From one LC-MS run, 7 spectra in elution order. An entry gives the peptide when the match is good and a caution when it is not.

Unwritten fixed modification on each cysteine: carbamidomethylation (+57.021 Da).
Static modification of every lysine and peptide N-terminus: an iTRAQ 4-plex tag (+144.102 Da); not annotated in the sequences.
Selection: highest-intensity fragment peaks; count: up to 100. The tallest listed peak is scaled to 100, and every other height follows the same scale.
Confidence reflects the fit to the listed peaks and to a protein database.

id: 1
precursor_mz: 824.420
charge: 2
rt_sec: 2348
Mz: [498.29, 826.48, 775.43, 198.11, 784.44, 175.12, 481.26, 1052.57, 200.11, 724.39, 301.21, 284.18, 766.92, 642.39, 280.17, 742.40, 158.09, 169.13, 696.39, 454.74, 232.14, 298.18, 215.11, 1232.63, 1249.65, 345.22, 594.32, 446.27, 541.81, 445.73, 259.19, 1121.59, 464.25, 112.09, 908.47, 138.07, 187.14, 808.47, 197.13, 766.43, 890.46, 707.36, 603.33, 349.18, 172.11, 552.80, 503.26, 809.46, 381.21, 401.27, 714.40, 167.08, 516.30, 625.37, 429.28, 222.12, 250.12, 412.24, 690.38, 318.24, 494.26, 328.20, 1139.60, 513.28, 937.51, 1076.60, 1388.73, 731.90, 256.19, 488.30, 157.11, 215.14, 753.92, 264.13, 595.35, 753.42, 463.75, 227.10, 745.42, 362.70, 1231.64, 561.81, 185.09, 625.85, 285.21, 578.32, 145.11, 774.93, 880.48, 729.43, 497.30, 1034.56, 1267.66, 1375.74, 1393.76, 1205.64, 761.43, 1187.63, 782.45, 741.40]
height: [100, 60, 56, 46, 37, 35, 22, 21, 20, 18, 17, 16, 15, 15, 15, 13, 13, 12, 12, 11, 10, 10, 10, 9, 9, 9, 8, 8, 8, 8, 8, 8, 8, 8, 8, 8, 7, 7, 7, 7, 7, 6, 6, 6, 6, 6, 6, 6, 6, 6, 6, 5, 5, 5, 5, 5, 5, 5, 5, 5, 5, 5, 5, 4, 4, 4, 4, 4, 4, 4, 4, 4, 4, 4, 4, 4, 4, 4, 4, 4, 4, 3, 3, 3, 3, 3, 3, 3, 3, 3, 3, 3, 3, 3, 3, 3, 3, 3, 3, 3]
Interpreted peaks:
175.12 → y1
232.14 → y2
345.22 → y3
446.27 → y4
642.39 → y6
729.43 → y7
826.48 → y8
1052.57 → y10
301.21 → b1
157.11 → y1-H2O
158.09 → y1-NH3
215.11 → y2-NH3
328.20 → y3-NH3
625.37 → y6-NH3
808.47 → y8-H2O
937.51 → y9-H2O
1034.56 → y10-H2O
1121.59 → y11-H3PO4
1249.65 → y12-H3PO4
412.24 → b2-NH3
498.29 → b3-H3PO4
595.35 → b4-H3PO4
724.39 → b5-H3PO4
908.47 → b7-H3PO4
454.74 → b7-H3PO4(2+)
503.26 → b8-H3PO4(2+)
552.80 → b9-H3PO4(2+)
1205.64 → b10-H3PO4
603.33 → b10-H3PO4(2+)
1375.74 → b12-H3PO4
401.27 → a2
775.43 → precursor-H3PO4(2+)
167.08 → internal PS-H2O
169.13 → internal PV-CO
185.09 → internal PS
187.14 → internal TL-CO
197.13 → internal PV
215.14 → internal TL
227.10 → internal PE
280.17 → internal PVT-H2O
298.18 → internal PVT
381.21 → internal PSPV
112.09 → imm R-NH3
145.11 → tag ion
809.46 → y8-H2O 13C
Putative IDs:
1) RQS[Phospho]PEPSPVTLGR (almost certain)
Molecular formula: C64[13C]3H115N21[15N]O24P
Source protein: Bromodomain adjacent to zinc finger domain protein 1A (BAZ1A, Q9NRL2)
Taxon: Homo sapiens
Order not fixed by the main ion series: Q2-S3, P4-E5, P8-V9

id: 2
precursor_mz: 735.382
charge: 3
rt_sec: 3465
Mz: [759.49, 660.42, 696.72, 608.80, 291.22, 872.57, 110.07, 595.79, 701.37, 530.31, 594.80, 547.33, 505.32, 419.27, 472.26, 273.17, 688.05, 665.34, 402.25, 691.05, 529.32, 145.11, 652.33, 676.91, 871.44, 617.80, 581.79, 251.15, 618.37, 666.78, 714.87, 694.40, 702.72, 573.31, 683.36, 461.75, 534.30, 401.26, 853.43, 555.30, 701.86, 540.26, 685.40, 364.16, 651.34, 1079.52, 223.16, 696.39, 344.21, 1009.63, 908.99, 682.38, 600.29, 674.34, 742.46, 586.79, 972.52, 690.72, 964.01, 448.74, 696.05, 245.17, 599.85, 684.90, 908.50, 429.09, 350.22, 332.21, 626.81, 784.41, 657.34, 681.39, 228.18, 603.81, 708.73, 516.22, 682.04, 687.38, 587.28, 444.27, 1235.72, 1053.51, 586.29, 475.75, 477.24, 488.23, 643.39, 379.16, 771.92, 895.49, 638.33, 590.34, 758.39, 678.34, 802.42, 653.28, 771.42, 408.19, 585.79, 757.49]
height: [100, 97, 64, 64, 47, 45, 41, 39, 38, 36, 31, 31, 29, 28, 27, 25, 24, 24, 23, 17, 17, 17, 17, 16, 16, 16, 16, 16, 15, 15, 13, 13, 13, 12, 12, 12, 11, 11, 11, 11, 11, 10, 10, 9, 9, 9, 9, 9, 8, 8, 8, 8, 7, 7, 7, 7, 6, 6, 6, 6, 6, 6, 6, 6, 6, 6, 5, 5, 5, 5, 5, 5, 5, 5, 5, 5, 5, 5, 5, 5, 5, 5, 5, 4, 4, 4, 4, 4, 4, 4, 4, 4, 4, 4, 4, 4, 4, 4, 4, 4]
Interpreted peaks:
291.22 → y1
419.27 → y2
547.33 → y3
660.42 → y4
759.49 → y5
872.57 → y6
1009.63 → y7
505.32 → y7(2+)
1235.72 → y9
618.37 → y9(2+)
701.86 → y10(2+)
273.17 → b1
344.21 → b2
472.26 → b3
573.31 → b4
701.37 → b5
802.42 → b6
666.78 → b10(2+)
401.26 → y2-H2O
402.25 → y2-NH3
529.32 → y3-H2O
530.31 → y3-NH3
643.39 → y4-NH3
742.46 → y5-NH3
555.30 → b4-H2O
683.36 → b5-H2O
784.41 → b6-H2O
871.44 → b7-H3PO4
617.80 → b10-H3PO4(2+)
674.34 → b11-H3PO4(2+)
245.17 → a1
444.27 → a3
702.72 → precursor-H3PO4(3+)
223.16 → internal HL-CO
251.15 → internal HL
350.22 → internal HLV
364.16 → internal PEH
477.24 → internal PEHL
110.07 → imm H
145.11 → tag ion
Putative IDs:
1) QAQTQTS[Phospho]PEHLVLQQK (almost certain)
Molecular formula: C86[13C]6H155N26[15N]2O32P
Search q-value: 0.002
Source protein: Cip1-interacting zinc finger protein (CIZ1, Q9ULV3)
Taxon: Homo sapiens
Order not fixed by the main ion series: P8-E9

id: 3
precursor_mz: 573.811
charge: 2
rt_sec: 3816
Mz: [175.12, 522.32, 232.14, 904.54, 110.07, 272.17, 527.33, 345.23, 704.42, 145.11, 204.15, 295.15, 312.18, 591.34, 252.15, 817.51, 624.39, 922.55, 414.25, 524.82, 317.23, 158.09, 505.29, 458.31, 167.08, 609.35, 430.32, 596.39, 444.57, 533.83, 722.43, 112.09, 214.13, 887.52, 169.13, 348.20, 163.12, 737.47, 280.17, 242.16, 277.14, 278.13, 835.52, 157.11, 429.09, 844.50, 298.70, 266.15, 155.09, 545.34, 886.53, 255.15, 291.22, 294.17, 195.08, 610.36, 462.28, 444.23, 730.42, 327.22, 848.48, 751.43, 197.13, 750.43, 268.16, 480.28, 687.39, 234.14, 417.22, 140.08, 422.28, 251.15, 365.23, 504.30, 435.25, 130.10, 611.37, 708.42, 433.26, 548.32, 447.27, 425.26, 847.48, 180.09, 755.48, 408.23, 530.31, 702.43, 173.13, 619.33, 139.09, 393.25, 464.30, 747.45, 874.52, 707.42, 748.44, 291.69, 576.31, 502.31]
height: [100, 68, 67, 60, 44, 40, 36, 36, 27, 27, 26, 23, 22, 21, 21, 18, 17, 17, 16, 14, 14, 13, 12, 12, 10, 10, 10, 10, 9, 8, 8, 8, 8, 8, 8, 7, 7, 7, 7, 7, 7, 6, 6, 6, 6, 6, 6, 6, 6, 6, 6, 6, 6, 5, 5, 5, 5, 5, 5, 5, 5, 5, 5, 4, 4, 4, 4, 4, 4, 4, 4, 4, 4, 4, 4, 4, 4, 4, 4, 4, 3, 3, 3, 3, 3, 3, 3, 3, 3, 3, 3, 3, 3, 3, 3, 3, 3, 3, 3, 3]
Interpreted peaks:
175.12 → y1
312.18 → y2
425.26 → y3
522.32 → y4
232.14 → b1
345.23 → b2
458.31 → b3
157.11 → y1-H2O
158.09 → y1-NH3
294.17 → y2-H2O
295.15 → y2-NH3
408.23 → y3-NH3
504.30 → y4-H2O
505.29 → y4-NH3
591.34 → y5-H3PO4
704.42 → y6-H3PO4
817.51 → y7-H3PO4
327.22 → b2-H2O
527.33 → b4-H3PO4
624.39 → b5-H3PO4
737.47 → b6-H3PO4
874.52 → b7-H3PO4
204.15 → a1
317.23 → a2
430.32 → a3
524.82 → precursor-H3PO4(2+)
251.15 → internal LH
348.20 → internal PLH
110.07 → imm H
112.09 → imm R-NH3
145.11 → tag ion
Putative IDs:
1) SLLS[Phospho]PLHR (almost certain)
Molecular formula: C45[13C]3H84N14[15N]O15P
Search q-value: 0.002
Source protein: Dual specificity protein phosphatase 16 (DUSP16, Q9BY84)
Taxon: Homo sapiens
Order not fixed by the main ion series: none

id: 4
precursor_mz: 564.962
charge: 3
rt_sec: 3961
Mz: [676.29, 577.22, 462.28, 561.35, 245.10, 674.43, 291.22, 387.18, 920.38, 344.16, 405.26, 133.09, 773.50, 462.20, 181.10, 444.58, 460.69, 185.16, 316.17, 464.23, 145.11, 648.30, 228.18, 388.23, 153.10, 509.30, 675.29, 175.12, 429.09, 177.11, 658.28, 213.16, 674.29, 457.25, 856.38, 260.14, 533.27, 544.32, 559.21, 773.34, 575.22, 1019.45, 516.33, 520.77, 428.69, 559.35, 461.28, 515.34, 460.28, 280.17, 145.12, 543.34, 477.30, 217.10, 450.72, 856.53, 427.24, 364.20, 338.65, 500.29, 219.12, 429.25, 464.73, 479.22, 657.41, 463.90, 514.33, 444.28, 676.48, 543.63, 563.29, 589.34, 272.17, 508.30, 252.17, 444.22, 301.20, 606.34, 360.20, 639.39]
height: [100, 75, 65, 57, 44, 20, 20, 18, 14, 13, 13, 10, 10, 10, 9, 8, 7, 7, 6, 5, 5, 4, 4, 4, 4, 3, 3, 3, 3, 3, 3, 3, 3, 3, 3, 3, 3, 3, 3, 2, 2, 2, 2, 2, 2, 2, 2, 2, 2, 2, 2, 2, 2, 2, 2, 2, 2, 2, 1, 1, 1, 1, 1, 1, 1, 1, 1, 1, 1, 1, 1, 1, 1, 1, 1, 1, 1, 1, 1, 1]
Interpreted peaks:
291.22 → y1
405.26 → y2
462.28 → y3
561.35 → y4
674.43 → y5
773.50 → y6
509.30 → y8(2+)
260.14 → b1
462.20 → b3
577.22 → b4
676.29 → b5
773.34 → b6
920.38 → b7
1019.45 → b8
388.23 → y2-NH3
543.34 → y4-H2O
544.32 → y4-NH3
657.41 → y5-NH3
856.53 → y7-CH4SO
477.30 → y8-CH4SO(2+)
559.21 → b4-H2O
658.28 → b5-H2O
856.38 → b7-CH4SO
648.30 → a5
543.63 → precursor-CH4SO(3+)
185.16 → internal VL-CO
213.16 → internal VL
217.10 → internal PM[Oxidation]-CO
245.10 → internal PM[Oxidation]
344.16 → internal VPM[Oxidation]
360.20 → internal M[Oxidation]VL
457.25 → internal PM[Oxidation]VL
145.11 → tag ion
Putative IDs:
1) DSDDVPM[Oxidation]VLVGNK (almost certain)
Molecular formula: C66[13C]6H121N17[15N]2O25S
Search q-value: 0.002
Order not fixed by the main ion series: S2-D3

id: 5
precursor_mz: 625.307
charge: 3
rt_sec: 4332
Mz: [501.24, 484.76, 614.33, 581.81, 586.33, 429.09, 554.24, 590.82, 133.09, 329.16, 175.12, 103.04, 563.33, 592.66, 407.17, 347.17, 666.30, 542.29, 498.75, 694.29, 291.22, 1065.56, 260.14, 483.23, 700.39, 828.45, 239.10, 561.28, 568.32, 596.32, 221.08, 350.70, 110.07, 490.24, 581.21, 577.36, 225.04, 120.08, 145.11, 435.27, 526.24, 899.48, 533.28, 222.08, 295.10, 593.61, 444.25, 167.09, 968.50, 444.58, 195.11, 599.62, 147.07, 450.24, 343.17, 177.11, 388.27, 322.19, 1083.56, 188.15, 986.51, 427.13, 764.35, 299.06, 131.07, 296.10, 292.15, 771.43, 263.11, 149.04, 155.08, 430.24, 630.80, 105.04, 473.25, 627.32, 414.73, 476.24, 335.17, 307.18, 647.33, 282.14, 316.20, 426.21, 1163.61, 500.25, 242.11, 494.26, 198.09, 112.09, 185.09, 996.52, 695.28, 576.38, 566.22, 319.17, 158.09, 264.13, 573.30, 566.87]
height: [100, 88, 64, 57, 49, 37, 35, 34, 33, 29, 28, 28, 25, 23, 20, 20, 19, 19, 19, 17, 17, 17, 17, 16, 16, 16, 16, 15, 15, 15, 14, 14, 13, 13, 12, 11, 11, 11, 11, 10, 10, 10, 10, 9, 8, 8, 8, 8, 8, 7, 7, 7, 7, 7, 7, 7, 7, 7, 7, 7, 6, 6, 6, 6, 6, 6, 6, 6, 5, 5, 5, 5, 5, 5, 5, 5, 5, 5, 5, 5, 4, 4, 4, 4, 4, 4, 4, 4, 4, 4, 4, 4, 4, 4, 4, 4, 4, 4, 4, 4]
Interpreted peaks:
175.12 → y1
322.19 → y2
435.27 → y3
563.33 → y4
700.39 → y5
350.70 → y5(2+)
771.43 → y6
828.45 → y7
414.73 → y7(2+)
899.48 → y8
450.24 → y8(2+)
986.51 → y9
1083.56 → y10
542.29 → y10(2+)
590.82 → y11(2+)
260.14 → b1
427.13 → b2
581.21 → b4
694.29 → b5
158.09 → y1-NH3
968.50 → y9-H2O
484.76 → y9-H2O(2+)
1065.56 → y10-H2O
533.28 → y10-H2O(2+)
1163.61 → y11-NH3
581.81 → y11-H2O(2+)
329.16 → b2-H3PO4
426.21 → b3-H3PO4
483.23 → b4-H3PO4
596.32 → b5-H3PO4
666.30 → a5
592.66 → precursor-H3PO4(3+)
155.08 → internal PG
185.09 → internal PS
195.11 → internal PP
264.13 → internal PPS-H2O
282.14 → internal PPS
110.07 → imm H
112.09 → imm R-NH3
120.08 → imm F
145.11 → tag ion
Putative IDs:
1) DS[Phospho]PGIPPSAGAHQLFR (highly likely)
2) DSPGIPPS[Phospho]AGAHQLFR (less likely)
Molecular formula: C77[13C]3H125N23[15N]O26P
Source protein: Ribosomal protein S6 kinase alpha-1 (RPS6KA1, Q15418)
Taxon: Homo sapiens
Order not fixed by the main ion series: P3-G4

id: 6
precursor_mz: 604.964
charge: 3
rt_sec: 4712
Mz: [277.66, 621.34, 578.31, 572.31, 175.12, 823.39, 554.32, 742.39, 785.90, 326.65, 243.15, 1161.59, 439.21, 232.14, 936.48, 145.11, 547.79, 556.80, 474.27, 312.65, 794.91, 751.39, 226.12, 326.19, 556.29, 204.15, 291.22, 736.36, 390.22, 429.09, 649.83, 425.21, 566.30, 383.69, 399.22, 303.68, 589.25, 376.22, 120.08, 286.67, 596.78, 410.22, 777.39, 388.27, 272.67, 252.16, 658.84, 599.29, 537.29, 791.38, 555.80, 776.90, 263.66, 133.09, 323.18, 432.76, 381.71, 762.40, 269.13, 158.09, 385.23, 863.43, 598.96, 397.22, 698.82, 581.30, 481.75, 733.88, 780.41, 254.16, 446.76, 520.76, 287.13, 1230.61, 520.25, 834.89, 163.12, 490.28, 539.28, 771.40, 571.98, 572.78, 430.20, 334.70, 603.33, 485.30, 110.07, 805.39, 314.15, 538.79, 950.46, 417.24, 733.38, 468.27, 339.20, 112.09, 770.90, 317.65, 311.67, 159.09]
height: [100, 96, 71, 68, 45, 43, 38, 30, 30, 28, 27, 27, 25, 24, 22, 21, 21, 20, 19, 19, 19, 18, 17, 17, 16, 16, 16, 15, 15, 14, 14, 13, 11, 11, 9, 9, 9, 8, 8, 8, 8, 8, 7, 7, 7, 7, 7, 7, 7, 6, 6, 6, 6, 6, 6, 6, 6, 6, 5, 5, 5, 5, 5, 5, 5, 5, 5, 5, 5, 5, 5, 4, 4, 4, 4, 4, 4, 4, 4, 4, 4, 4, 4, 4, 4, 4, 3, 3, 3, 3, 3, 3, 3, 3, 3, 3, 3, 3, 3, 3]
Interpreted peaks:
175.12 → y1
417.24 → y3
474.27 → y4
621.34 → y5
736.36 → y6
823.39 → y7
936.48 → y8
1161.59 → y10
581.30 → y10(2+)
791.38 → y13(2+)
232.14 → b1
485.30 → b3
243.15 → b3(2+)
326.65 → b4(2+)
439.21 → b6(2+)
596.78 → b9(2+)
698.82 → b11(2+)
158.09 → y1-NH3
287.13 → y2-NH3
603.33 → y5-H2O
805.39 → y7-H2O
572.78 → y10-NH3(2+)
1230.61 → y11-H3PO4
742.39 → y13-H3PO4(2+)
468.27 → b3-NH3
554.32 → b4-H3PO4
277.66 → b4-H3PO4(2+)
317.65 → b4-H2O(2+)
326.19 → b5-H3PO4(2+)
390.22 → b6-H3PO4(2+)
430.20 → b6-H2O(2+)
446.76 → b7-H3PO4(2+)
490.28 → b8-H3PO4(2+)
547.79 → b9-H3PO4(2+)
649.83 → b11-H3PO4(2+)
770.90 → b13-H3PO4(2+)
204.15 → a1
572.31 → precursor-H3PO4(3+)
598.96 → precursor-H2O(3+)
599.29 → precursor-NH3(3+)
226.12 → internal PQ
254.16 → internal PR
339.20 → internal PQL
112.09 → imm R-NH3
120.08 → imm F
145.11 → tag ion
771.40 → b13-H3PO4(2+) 13C
Putative IDs:
1) SPRS[Phospho]PQLSDFGLER (almost certain)
Molecular formula: C72[13C]3H122N22[15N]O27P
Source protein: Spindle and kinetochore-associated protein 3 (SKA3, Q8IX90)
Taxon: Homo sapiens
Order not fixed by the main ion series: P2-R3, P5-Q6, L12-E13

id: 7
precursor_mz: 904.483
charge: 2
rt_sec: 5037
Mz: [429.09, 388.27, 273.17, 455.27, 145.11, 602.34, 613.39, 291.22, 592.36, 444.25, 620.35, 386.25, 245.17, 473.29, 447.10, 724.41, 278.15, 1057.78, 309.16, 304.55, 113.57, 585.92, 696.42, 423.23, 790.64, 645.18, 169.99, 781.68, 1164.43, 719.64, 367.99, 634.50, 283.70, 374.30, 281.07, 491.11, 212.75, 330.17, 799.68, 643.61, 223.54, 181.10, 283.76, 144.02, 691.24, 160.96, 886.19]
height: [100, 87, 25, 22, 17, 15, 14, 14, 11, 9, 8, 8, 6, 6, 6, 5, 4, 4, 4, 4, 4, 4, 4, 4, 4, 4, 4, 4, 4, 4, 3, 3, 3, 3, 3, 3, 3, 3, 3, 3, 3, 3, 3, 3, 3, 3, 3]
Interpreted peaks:
291.22 → y1
388.27 → y2
613.39 → y4
273.17 → b1
386.25 → b2
473.29 → b3
620.35 → b4
696.42 → y5-H2O
455.27 → b3-H2O
602.34 → b4-H2O
245.17 → a1
592.36 → a4
145.11 → tag ion
Putative IDs:
1) QLSFIS[Phospho]PPTPQPK (about even)
2) QLSFISPPT[Phospho]PQPK (about even)
Source protein: U4/U6 small nuclear ribonucleoprotein Prp3 (PRPF3, O43395)
Taxon: Homo sapiens

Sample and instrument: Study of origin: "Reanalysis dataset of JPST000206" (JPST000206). Organism(s): Homo sapiens. Quantitative phosphoproteomics comparing a metastatic clone of the colorectal cancer cell line HCT116 with its non-metastatic parent clone. Sample details: strain: HCT116; material: cells; extract: IMAC phosphopeptide enrichment; itraq mix: metastatic clone (116, 117) and non-metastatic parent clone (114, 115). The proteins underwent trypsin digestion. The instrument used was LTQ Orbitrap Velos.